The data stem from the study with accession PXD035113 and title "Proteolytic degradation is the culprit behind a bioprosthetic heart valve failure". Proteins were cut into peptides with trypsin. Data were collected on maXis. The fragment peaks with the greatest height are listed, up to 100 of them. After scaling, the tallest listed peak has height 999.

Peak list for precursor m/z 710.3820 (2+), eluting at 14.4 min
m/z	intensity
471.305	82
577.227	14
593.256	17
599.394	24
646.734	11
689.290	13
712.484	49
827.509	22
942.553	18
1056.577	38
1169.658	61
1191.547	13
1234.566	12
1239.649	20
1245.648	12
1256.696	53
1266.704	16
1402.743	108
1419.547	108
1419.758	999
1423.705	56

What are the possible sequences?
YSLNDDLKPAKR
Match confidence: confident, 99%

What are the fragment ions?
1419.758: precursor | 471.305: y4 | 1169.658: y10 | 1256.696: y11 | 712.484: y6 | 1056.577: y9 | 599.394: y5 | 827.509: y7 | 593.256: b5 | 1245.648: b11

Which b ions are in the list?
b5 and b11.

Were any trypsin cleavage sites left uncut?
Yes, 1; the enzyme did not cut after K11.